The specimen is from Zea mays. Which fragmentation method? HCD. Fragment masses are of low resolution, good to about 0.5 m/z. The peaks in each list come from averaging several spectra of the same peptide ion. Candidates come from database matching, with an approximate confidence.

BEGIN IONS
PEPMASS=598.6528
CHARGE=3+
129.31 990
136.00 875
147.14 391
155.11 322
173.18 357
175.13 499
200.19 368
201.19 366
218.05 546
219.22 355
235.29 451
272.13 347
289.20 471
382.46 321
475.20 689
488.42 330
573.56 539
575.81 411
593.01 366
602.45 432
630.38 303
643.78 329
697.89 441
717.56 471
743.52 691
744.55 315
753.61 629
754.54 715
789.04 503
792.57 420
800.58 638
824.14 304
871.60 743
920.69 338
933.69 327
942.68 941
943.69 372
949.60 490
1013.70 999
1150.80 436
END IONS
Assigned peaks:
175.13  y1
218.05  b2
289.20  b3
573.56  y5
575.81  y12²⁺
593.01  parent-H2O³⁺
743.52  y7
744.55  y7 iso1
753.61  y17²⁺
789.04  y18²⁺
800.58  y8
871.60  y9
942.68  y10
943.69  y10 iso1
1013.70  y11
1150.80  y12
Rank 1: C[Carbamidomethyl]GAGAGAVHAAAGAVSIVVR, 99%
Mods: carbamidomethylation on C1
Elemental formula: C75H128N26O23S
Monoisotopic mass: 1792.9366 Da
Cleavages seen: 10 of 19
Order not shown by the fragments: C1-G2, G4-V8, A14-V15, S16-V19